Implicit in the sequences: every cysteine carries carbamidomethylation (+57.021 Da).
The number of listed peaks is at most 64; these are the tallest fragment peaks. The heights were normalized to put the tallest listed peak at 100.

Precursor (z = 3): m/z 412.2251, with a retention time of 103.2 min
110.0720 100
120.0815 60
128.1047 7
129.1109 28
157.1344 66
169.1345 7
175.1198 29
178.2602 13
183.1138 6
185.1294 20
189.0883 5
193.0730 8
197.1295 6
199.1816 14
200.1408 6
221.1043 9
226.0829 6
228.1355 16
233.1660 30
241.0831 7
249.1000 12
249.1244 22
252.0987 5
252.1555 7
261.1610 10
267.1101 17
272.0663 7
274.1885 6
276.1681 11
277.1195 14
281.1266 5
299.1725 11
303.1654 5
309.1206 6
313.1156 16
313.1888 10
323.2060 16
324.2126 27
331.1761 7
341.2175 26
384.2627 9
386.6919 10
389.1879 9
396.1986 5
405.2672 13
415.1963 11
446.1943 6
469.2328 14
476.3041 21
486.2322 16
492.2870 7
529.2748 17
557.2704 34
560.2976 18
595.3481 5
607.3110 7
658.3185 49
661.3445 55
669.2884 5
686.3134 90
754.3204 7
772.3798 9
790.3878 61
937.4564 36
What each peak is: imm. H (110.0720), imm. F (120.0815), a_2 (157.1344), y_1 (175.1198), b_2 (185.1294), int IF-CO (233.1660), int TF (249.1244), int IF (261.1610), y_2 (276.1681), int FE (277.1195), y_5++ (331.1761), y_6-H2O++ (386.6919), y_3-NH3 (396.1986), y_7++ (469.2328), y_4 (560.2976), y_5 (661.3445), y_6-H2O (772.3798), y_6 (790.3878), y_7 (937.4564)
Sequences that fit:
1. ALIFETFHTR (confidence 99%)
Modified residues: none | Molecular formula: C58H87N15O15 | Mass error: +2.3 ppm | Intensity explained: 48% | Cleavages seen: 7 of 9 | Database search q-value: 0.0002 | Organism: Rhizobium etli | Neutral mass: 1233.653 Da

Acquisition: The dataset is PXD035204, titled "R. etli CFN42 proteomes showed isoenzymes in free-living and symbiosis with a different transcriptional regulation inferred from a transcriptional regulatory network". Species of origin: Rhizobium etli CFN 42. Recorded for this sample: strain: CFN42; material: bacteroids from root nodules; setting: symbiosis with Phaseolus vulgaris; time: 18 days post-inoculation. The protein sample was treated with trypsin for digestion. Fragment spectra were generated by HCD and measured on LTQ.